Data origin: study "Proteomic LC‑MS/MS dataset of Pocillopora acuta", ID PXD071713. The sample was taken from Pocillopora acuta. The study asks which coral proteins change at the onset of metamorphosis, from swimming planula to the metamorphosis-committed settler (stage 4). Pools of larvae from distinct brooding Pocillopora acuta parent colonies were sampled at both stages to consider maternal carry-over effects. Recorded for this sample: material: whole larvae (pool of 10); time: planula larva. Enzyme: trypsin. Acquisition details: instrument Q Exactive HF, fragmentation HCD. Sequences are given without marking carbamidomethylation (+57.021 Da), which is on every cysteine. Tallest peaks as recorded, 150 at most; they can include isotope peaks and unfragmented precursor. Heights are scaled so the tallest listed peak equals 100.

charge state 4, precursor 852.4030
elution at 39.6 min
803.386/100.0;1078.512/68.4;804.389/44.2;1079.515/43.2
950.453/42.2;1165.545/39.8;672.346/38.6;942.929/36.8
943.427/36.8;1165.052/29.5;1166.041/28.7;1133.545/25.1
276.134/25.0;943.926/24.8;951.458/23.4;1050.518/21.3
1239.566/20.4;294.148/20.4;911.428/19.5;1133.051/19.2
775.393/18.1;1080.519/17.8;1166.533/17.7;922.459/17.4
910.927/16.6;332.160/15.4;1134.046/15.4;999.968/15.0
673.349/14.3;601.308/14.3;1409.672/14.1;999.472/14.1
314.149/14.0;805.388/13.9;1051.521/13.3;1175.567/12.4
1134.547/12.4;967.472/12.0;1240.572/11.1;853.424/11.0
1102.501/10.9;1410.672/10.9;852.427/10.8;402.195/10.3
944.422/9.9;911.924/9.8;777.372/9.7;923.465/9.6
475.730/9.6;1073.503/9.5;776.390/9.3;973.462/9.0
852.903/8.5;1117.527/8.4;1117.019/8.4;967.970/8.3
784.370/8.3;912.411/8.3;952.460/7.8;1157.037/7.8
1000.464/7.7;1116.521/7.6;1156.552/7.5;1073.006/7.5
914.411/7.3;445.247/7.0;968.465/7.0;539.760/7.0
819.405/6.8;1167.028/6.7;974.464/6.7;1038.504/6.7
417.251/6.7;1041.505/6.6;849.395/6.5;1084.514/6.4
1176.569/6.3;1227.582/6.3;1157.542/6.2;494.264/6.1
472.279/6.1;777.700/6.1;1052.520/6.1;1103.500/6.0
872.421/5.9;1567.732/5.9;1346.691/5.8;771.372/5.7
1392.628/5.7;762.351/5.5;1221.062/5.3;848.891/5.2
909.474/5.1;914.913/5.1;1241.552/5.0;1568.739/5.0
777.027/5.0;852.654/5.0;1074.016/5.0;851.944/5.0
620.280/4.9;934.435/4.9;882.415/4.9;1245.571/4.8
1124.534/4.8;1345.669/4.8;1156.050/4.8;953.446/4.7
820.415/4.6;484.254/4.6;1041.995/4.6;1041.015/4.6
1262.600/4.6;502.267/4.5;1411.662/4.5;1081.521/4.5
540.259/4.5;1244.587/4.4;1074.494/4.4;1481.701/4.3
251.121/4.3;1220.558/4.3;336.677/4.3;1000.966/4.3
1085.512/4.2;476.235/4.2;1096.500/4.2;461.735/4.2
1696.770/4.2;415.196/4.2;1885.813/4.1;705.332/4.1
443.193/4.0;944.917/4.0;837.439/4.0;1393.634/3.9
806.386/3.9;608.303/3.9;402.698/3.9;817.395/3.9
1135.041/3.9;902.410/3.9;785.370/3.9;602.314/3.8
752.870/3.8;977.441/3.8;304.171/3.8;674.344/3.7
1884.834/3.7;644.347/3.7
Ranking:
1) FRAPEAMFQPSFLGMESAGIHETTYNSIM(ox)K	0.99
Modified residues: oxidation on M29
Calculated mass: 3405.5832 Da
Precursor mass error: -0.1 ppm
Cleavages seen: 22 of 29
Matched peaks:
  276.134 int. FQ
  294.148 y2
  304.171 b2
  314.149 int. PSF-H2O
  332.160 int. PSF
  336.677 b6(2+)
  402.195 b7(2+)
  402.698 b7(2+) iso1
  445.247 int. PSFL
  475.730 b8(2+)
  476.235 b8(2+) iso1
  494.264 y4
  502.267 int. PSFLG
  539.760 b9(2+)
  540.259 b9(2+) iso1
  601.308 b5
  602.314 b5 iso1
  608.303 y5
  620.280 y10(2+)
  644.347 a6
  672.346 b6
  673.349 b6 iso1
  705.332 b12(2+)
  752.870 b13-H2O(2+)
  771.372 y6
  775.393 a7
  776.390 a7 iso1
  777.027 y21(3+)
  784.370 y14(2+)
  803.386 b7
  804.389 b7 iso1
  805.388 b7 iso2
  806.386 b7 iso3
  848.891 y15(2+)
  849.395 y15(2+) iso1
  872.421 y7
  882.415 y16-CH4SO(2+)
  910.927 y17-CH4SO(2+)
  911.428 y17-CH4SO(2+) iso1
  911.924 y17-CH4SO(2+) iso2
  912.411 y24(3+)
  914.411 y16(2+)
  914.913 y16(2+) iso1
  922.459 a8
  923.465 a8 iso1
  942.929 y17(2+)
  943.427 y17(2+) iso1
  943.926 y17(2+) iso2
  944.422 y17(2+) iso3
  950.453 b8
  951.458 b8 iso1
  952.460 b8 iso2
  973.462 y8
  974.464 y8 iso1
  999.472 b18(2+)
  999.968 b18(2+) iso1
  1000.464 b18(2+) iso2
  1000.966 b18(2+) iso3
  1038.504 b28(3+)
  1050.518 a9
  1051.521 a9 iso1
  1052.520 a9 iso2
  1073.006 y19(2+)
  1073.503 y19(2+) iso1
  1078.512 b9
  1079.515 b9 iso1
  1080.519 b9 iso2
  1081.521 b9 iso3
  1084.514 b20(2+)
  1102.501 y9
  1103.500 y9 iso1
  1116.521 y20(2+)
  1117.019 y20(2+) iso1
  1117.527 y20(2+) iso2
  1133.051 y21-CH4SO(2+)
  1133.545 y21-CH4SO(2+) iso1
  1134.046 y21-CH4SO(2+) iso2
  1134.547 y21-CH4SO(2+) iso3
  1156.050 y21-H2O(2+)
  1156.552 y21-NH3(2+)
  1165.052 y21(2+)
  1165.545 y21(2+) iso1
  1166.041 y21(2+) iso2
  1166.533 y21(2+) iso3
  1175.567 b10
  1176.569 b10 iso1
  1220.558 y22-NH3(2+)
  1221.062 y22-NH3(2+) iso1
  1239.566 y10
  1240.572 y10 iso1
  1244.587 b11-H2O
  1245.571 b11-NH3
  1262.600 b11
  1345.669 y12-CH4SO
  1392.628 b12-NH3
  1393.634 b12-NH3 iso1
  1409.672 b12
  1410.672 b12 iso1
  1567.732 y14
  1568.739 y14 iso1
  1696.770 y15
  1884.834 y17